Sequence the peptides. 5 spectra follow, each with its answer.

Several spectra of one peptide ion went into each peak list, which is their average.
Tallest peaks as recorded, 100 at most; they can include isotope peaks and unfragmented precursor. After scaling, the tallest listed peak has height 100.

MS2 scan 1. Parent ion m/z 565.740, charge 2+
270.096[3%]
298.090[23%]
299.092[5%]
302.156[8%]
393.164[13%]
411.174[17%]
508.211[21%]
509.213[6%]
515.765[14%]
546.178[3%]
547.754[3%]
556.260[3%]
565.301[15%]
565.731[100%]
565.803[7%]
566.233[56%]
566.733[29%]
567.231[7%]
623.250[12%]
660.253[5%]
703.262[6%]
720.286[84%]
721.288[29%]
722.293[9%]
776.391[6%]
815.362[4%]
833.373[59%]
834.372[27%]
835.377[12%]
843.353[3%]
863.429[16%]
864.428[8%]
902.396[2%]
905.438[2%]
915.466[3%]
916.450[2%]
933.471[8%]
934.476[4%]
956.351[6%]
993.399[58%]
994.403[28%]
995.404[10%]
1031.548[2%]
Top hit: HC(cam)LPDSMDR (99%)
Formula: C44H71N15O16S2
Calculated mass: 1129.4645 Da
Stretches of unproven order: P4-D5, S6-D8
Fragment ions: 270.096 a2, 298.090 b2, 299.092 b2 13C, 393.164 b3-H2O, 411.174 b3, 508.211 y4, 509.213 y4 13C, 546.178 internal PDSMD, 565.731 prec++, 566.233 prec++ 13C, 566.733 prec++ 13C2, 567.231 prec++ 13C3, 623.250 b5, 703.262 y6-NH3, 720.286 y6, 721.288 y6 13C, 722.293 y6 13C2, 815.362 y7-H2O, 833.373 y7, 834.372 y7 13C, 835.377 y7 13C2, 956.351 b8, 993.399 y8, 994.403 y8 13C, 995.404 y8 13C2

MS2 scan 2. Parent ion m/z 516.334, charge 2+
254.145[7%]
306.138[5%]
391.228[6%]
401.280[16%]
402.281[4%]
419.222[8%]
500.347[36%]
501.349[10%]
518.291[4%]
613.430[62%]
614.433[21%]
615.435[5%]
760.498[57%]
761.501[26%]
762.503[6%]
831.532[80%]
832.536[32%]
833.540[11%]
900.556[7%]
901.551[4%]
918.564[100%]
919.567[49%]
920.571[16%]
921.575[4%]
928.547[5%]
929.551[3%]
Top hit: ISAFLVLLR (99%)
Formula: C50H86N12O11
Calculated mass: 1030.6539 Da
Stretches of unproven order: L7-R9
Fragment ions: 254.145 b3-H2O, 306.138 internal SAF, 391.228 a4, 401.280 y3, 402.281 y3 13C, 419.222 b4, 500.347 y4, 501.349 y4 13C, 613.430 y5, 614.433 y5 13C, 615.435 y5 13C2, 760.498 y6, 761.501 y6 13C, 762.503 y6 13C2, 831.532 y7, 832.536 y7 13C, 833.540 y7 13C2, 900.556 y8-H2O, 901.551 y8-H2O 13C, 918.564 y8, 919.567 y8 13C, 920.571 y8 13C2, 921.575 y8 13C3

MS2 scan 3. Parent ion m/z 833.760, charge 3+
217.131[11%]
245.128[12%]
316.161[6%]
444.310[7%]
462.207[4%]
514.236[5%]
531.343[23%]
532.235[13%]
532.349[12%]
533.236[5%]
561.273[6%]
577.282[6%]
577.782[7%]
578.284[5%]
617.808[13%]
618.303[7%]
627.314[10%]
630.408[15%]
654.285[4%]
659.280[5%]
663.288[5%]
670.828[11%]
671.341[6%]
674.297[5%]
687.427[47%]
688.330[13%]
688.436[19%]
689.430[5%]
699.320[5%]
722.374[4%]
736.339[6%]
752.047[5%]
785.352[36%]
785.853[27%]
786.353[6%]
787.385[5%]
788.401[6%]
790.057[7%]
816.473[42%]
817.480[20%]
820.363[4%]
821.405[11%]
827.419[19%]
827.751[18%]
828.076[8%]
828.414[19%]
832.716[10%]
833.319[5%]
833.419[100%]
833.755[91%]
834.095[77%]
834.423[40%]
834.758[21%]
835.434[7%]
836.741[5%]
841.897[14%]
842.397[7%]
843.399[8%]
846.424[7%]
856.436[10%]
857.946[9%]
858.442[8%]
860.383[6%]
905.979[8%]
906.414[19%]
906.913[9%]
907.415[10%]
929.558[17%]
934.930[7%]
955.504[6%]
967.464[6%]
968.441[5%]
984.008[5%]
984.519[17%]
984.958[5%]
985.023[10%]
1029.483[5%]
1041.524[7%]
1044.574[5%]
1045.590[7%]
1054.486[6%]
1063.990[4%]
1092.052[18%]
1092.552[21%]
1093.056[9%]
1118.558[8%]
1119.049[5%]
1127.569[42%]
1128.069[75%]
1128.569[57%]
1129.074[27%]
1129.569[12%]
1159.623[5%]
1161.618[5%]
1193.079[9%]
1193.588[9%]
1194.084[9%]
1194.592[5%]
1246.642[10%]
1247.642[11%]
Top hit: IMATN(deam)GVVHQ(deam)TVSDDLEGVSAILK (99%)
Formula: C107H179N27O39S
Calculated mass: 2498.2574 Da
Stretches of unproven order: I1-M2, T4-N5, G6-V7, Q10-T11, I22-K24
Fragment ions: 217.131 a2, 245.128 b2, 316.161 b3, 444.310 y4, 514.236 b5-H2O, 531.343 y5, 532.235 b5, 532.349 y5 13C, 533.236 b5 13C, 577.782 b11++, 578.284 b11++ 13C, 627.314 b12++, 630.408 y6, 670.828 b13++, 671.341 b13++ 13C, 687.427 y7, 688.330 b7, 688.436 y7 13C, 689.430 y7 13C2, 787.385 b8, 788.401 y15++, 816.473 y8, 817.480 y8 13C, 833.755 prec+++, 834.095 prec+++ 13C, 834.423 prec+++ 13C2, 834.758 prec+++ 13C3, 906.414 b9-H2O, 907.415 b9-H2O 13C, 929.558 y9, 984.519 y19++, 984.958 b19++, 985.023 y19++ 13C, 1044.574 y10, 1063.990 b21++, 1128.069 y22++, 1128.569 y22++ 13C, 1129.074 y22++ 13C2, 1129.569 y22++ 13C3, 1159.623 y11, 1246.642 y12, 1247.642 y12 13C

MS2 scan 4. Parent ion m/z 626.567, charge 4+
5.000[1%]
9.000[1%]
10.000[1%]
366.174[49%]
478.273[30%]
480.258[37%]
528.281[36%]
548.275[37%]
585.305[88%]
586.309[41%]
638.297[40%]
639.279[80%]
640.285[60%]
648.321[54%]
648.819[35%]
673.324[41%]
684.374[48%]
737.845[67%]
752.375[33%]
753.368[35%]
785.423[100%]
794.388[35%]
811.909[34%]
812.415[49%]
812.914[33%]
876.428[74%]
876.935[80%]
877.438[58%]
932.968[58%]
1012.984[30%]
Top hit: HN(deam)IIC(cam)IEDLVHEIMTVGPHFK (99%)
Formula: C112H175N29O32S2
Calculated mass: 2502.2399 Da
Stretches of unproven order: H1-I3, D8-V10, P18-K21
Fragment ions: 366.174 b3, 528.281 y4, 585.305 y5, 586.309 y5 13C, 639.279 b5, 640.285 b5 13C, 648.321 y11++, 648.819 y11++ 13C, 673.324 b11++, 684.374 y6, 737.845 b12++, 752.375 b6, 785.423 y7, 794.388 b13++, 811.909 y14++, 812.415 y14++ 13C, 812.914 y14++ 13C2, 876.428 y15++, 876.935 y15++ 13C, 877.438 y15++ 13C2, 932.968 y16++, 1012.984 y17++

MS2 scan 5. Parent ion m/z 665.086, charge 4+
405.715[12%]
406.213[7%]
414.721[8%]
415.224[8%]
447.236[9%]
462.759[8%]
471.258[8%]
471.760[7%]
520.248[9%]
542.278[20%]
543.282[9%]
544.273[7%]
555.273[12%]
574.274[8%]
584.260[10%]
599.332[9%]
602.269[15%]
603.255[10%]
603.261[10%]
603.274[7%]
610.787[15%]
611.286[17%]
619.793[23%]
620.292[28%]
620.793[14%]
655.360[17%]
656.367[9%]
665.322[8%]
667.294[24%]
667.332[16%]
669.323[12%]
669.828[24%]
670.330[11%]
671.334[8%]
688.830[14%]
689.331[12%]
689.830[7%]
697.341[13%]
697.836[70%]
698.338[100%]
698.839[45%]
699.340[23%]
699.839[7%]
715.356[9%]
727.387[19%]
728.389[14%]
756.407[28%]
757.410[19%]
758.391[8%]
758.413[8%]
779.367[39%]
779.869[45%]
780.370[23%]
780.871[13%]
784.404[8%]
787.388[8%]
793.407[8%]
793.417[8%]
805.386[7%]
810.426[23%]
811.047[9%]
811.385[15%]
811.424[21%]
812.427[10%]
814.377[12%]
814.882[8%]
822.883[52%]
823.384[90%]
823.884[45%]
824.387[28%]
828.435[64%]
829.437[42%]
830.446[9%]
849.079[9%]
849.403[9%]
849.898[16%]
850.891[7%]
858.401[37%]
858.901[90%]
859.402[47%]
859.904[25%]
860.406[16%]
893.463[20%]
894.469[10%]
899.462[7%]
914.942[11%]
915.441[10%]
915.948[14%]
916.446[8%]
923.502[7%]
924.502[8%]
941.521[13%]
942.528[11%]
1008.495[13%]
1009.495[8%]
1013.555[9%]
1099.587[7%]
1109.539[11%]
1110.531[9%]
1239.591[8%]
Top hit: ILKDEQ(deam)TLASYGVETDHTIHMVR (99%)
Formula: C115H185N31O39S
Calculated mass: 2656.3167 Da
Stretches of unproven order: K3-E5, Q6-T7, H20-R23
Fragment ions: 447.236 y7++, 542.278 y4, 543.282 y4 13C, 555.273 y9++, 599.332 b5, 610.787 y10-H2O++, 611.286 y10-NH3++, 619.793 y10++, 620.292 y10++ 13C, 620.793 y10++ 13C2, 655.360 y5, 656.367 y5 13C, 669.323 y11++, 688.830 y12-H2O++, 689.331 y12-H2O++ 13C, 689.830 y12-H2O++ 13C2, 697.836 y12++, 698.338 y12++ 13C, 698.839 y12++ 13C2, 699.340 y12++ 13C3, 756.407 y6, 757.410 y6 13C, 758.413 y6 13C2, 779.367 y13++, 779.869 y13++ 13C, 780.370 y13++ 13C2, 780.871 y13++ 13C3, 811.047 y21+++, 811.385 y21+++ 13C, 814.377 y14-NH3++, 814.882 y14-NH3++ 13C, 822.883 y14++, 823.384 y14++ 13C, 823.884 y14++ 13C2, 824.387 y14++ 13C3, 849.898 y15-NH3++, 858.401 y15++, 893.463 y7, 894.469 y7 13C, 914.942 y16++, 915.441 y16++ 13C, 915.948 y16++ 13C2, 916.446 y16++ 13C3, 924.502 b8-H2O, 1008.495 y8, 1009.495 y8 13C, 1109.539 y9, 1110.531 y9 13C

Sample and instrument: Organism(s): Zea mays. Acquired with CID fragmentation.